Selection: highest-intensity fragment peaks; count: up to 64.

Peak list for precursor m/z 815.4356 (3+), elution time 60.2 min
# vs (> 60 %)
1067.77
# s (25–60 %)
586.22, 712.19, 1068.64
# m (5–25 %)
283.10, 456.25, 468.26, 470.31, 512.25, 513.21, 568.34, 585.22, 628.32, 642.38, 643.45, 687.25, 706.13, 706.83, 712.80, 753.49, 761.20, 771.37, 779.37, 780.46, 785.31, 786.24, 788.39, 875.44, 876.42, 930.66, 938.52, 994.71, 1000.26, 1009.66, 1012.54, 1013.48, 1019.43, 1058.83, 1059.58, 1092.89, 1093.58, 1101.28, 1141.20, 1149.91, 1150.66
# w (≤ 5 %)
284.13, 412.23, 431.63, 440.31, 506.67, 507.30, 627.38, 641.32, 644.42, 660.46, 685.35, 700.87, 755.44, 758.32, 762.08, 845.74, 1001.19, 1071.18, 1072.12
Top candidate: YFPGRPLVQNFLHSVNEWLK
Confidence in the match: very high, 99%
PTMs: none; Monoisotopic mass: 2443.2801 Da; Error: +2.0 ppm; Intensity explained: 48%; From protein: Sulfhydryl oxidase 1 (QSOX1, O00391)
Labelled peaks: a2 at 283.10; b15(3+) at 586.22; b11(2+) at 660.46; y18(3+) at 712.19; y6-NH3 at 771.37; b13(2+) at 785.31; y6 at 788.39; y7 at 875.44; y7 M+1 at 876.42; b8 at 930.66; b17(2+) at 1000.26; y8 at 1012.54; y8 M+1 at 1013.48; y18(2+) at 1067.77; b18(2+) at 1092.89; b19(2+) at 1149.91

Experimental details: The sample under study is from Homo sapiens. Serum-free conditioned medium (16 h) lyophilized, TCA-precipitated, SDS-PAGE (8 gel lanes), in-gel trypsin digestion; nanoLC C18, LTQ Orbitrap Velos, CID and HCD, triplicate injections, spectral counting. Conditions of this sample: strain: endometrial stromal cells from menstrual blood; material: conditioned medium (secretome); treatment: sublethal H2O2 oxidative stress (senescent); time: 7 days after oxidative stress; medium: serum-free DMEM/F12, 16 h conditioning. Protease for the digest: trypsin. Instrument of acquisition: LTQ Orbitrap Velos. Fragments were measured at unit resolution, so match them within 0.5 m/z.